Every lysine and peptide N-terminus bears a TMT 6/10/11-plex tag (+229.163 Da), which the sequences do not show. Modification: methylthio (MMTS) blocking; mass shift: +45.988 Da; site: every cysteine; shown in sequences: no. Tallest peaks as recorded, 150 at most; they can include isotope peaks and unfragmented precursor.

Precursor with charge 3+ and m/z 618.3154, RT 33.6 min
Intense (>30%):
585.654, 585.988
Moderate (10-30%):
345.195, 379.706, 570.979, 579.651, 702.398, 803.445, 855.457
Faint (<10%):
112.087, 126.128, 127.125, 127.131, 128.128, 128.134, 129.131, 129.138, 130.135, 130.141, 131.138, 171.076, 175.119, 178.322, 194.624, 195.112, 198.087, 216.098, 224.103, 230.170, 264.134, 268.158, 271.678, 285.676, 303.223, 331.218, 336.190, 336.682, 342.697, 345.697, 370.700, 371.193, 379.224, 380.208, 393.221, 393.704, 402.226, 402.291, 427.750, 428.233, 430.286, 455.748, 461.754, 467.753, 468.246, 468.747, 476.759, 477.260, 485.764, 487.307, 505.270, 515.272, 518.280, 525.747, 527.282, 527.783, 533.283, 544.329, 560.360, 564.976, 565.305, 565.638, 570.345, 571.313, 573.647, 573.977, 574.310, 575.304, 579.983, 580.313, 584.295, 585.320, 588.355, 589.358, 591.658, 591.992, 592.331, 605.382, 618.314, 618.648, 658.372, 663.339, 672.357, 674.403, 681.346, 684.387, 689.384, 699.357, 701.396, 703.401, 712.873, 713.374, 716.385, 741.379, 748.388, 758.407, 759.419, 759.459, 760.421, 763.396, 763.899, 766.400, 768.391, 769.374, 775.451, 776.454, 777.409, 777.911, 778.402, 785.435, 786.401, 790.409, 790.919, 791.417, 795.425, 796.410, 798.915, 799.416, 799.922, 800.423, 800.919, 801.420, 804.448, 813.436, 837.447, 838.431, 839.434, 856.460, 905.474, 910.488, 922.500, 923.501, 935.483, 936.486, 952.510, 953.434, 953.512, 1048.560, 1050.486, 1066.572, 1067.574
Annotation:
p-H3PO4+++: 585.654
p-H3PO4+++ isotope: 585.988
b5+: 702.398
y6++: 345.195
b6+: 803.445
y7-H3PO4++: 379.706
y8-H3PO4+: 855.457
y9-H3PO4++: 476.759
b4+: 588.355
a6+: 775.451
y1+: 175.119
b3+: 487.307
b6-H2O+: 785.435
b9-H3PO4+: 1066.572
y9-H3PO4+: 952.510
b2+: 430.286
b1+: 331.218
y7-H3PO4++ isotope: 380.208
y6++ isotope: 345.697
b14-H3PO4++: 790.919
y8-H3PO4+ isotope: 856.460
b6+ isotope: 804.448
b5+ isotope: 703.401
a5+: 674.403
y9-H3PO4++ isotope: 477.260
p+++: 618.314
intact tag: 230.170
tag reporter: 130.135
b4-H2O+: 570.345
y6+: 689.384
y7-H3PO4+: 758.407
y10-H3PO4++: 527.282
y6-NH3++: 336.682
tag reporter: 130.141
y8-H3PO4++: 428.233
y5-NH3+: 575.304
tag reporter: 127.131
tag reporter: 129.131
y9++: 525.747
y13-H3PO4++: 663.339
y6-NH3+: 672.357
y14-H3PO4++: 712.873
b14-H3PO4++ isotope: 791.417
tag reporter: 129.138
b5-H2O+: 684.387
tag reporter: 128.134
a4+: 560.360
tag reporter: 131.138
y4++: 268.158
y4-NH3+: 518.280
y9-H3PO4+ isotope: 953.512
tag reporter: 126.128
b9-H3PO4+ isotope: 1067.574
int. PGFGR: 515.272
p+++ isotope: 618.648
y3++: 194.624
int. TN-H2O: 198.087
y8+: 953.434
b4+ isotope: 589.358
R-NH3 immonium: 112.087
int. TN: 216.098
a6+ isotope: 776.454
a2+: 402.291
tag reporter: 128.128
y9+: 1050.486
tag reporter: 127.125
y14-H3PO4++ isotope: 713.374
y10-H3PO4++ isotope: 527.783
a1+: 303.223
int. PP: 195.112
Top hit: TVGTNTPPS(+79.97)PGFGRR (almost certain, 99%)
Theoretical neutral mass: 1851.9196 Da | Precursor mass error: +2.6 ppm | Share of listed intensity explained: 71% | Bond coverage: 11 of 14 | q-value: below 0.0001 | Protein match: Tensin-1 (Tns1, E9Q0S6) | Protein positions: 1338-1352 | Protein's organism: Mus musculus | Order taken from the database: P8-S9, P10-G11, G13-R14

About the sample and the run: Sample source (organism): Mus musculus. Recorded for this sample: strain: C57BL/6J; material: quadriceps muscle; extract: TiO2 phosphopeptide enrichment (acetyl-lysine flow-through); sex: female; mixed groups: young, aged, aged + Corylin, pooled reference. The enzyme used for digestion was trypsin. Recorded on Orbitrap Fusion Lumos.